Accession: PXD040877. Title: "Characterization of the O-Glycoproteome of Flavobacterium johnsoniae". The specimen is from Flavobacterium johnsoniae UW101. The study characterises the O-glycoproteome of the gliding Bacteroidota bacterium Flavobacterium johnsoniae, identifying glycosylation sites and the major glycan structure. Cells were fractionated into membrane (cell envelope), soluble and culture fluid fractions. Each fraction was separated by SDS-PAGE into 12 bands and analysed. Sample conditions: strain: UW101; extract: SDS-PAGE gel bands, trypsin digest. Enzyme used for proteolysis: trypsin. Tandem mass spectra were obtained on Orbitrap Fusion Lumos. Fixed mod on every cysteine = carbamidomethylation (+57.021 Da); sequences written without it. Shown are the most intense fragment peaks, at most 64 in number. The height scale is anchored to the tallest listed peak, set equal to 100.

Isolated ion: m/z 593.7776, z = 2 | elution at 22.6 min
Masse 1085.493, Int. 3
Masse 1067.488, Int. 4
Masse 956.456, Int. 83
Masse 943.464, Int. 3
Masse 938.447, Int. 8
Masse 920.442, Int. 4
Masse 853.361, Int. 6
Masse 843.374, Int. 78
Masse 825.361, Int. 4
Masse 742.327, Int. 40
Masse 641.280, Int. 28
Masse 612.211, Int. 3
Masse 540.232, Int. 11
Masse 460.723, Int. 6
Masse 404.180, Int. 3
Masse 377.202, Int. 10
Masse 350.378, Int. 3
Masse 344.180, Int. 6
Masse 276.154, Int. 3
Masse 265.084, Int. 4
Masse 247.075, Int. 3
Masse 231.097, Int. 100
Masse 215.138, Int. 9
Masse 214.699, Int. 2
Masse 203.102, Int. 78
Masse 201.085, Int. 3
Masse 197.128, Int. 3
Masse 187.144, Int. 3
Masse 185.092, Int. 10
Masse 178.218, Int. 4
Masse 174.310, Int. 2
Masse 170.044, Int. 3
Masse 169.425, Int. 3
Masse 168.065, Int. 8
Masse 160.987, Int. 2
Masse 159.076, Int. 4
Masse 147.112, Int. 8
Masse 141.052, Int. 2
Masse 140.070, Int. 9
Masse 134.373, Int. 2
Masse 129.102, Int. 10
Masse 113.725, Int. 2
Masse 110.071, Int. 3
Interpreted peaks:
147.112	y1
276.154	y2
377.202	y3
540.232	y4
641.280	y5
742.327	y6
843.374	y7
956.456	y8
1085.493	y9
231.097	b2
344.180	b3
129.102	y1-H2O
825.361	y7-H2O
938.447	y8-H2O
1067.488	y9-H2O
203.102	a2
187.144	int LT-CO
197.128	int LT-H2O
215.138	int LT
247.075	int TM[Dioxidation]-H2O
265.084	int TM[Dioxidation]
Interpretation: TELTTTM[Dioxidation]TEK (90%)
Intensity explained: 85%; Bond coverage: 9 of 9; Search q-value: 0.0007; Protein match: Chromosome partitioning protein ParA (Fjoh_4571, A5FB50); Taxon: Flavobacterium johnsoniae; Precursor neutral mass: 1185.541 Da; Residues whose order the peaks leave open: none